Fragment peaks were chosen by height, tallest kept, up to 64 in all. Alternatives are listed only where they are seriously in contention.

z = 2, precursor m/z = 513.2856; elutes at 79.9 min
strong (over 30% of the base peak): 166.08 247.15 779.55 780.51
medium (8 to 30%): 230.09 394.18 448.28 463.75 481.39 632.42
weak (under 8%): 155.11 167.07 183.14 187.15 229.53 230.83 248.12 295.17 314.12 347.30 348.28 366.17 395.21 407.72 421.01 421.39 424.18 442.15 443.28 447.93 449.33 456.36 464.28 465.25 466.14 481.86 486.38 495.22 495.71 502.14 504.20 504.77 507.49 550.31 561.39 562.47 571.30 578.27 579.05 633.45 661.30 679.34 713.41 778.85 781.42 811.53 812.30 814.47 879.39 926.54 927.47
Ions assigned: y(3)+ +SIK at 347.30; y(4)+ +T at 448.28; y(5)+ +L at 561.39; y(6)+ +A at 632.42; y(7)+ +F at 779.55; y(8)+ +M[Oxidation] at 926.54; y(8)++ at 463.75; b(2)+ +VM[Oxidation] at 247.15; b(3)+ +F at 394.18; b(4)+ +A at 465.25; b(5)+ +L at 578.27; b(2)-NH3+ at 230.09; b(3)+ isotope at 395.21; y(4)+ isotope at 449.33; b(4)+ isotope at 466.14; y(5)+ isotope at 562.47; y(6)+ isotope at 633.45; y(7)+ isotope at 780.51; y(8)+ isotope at 927.47
Call: VM[Oxidation]FALTSIK, 0.99
Precursor error: -5.9 ppm
Intensity explained: 69%
Cleavages seen: 6 of 8
Protein: 40S ribosomal protein S18 (AB1Y20_019930, A0AB34JVX1)
Protein positions: 27-35
Protein's organism: Prymnesium parvum
Order not fixed by the main ion series: S7-K9

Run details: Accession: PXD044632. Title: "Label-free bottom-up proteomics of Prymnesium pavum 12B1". The sample derives from Prymnesium parvum. Conditions of this sample: strain: 12B1; material: lyophilized cell pellet; extract: tryptic peptides (urea/SDS lysate). Proteolysis was carried out with trypsin. Spectra were recorded on Orbitrap Fusion using CID fragmentation. The fragment scans are low resolution (about ±0.5 m/z).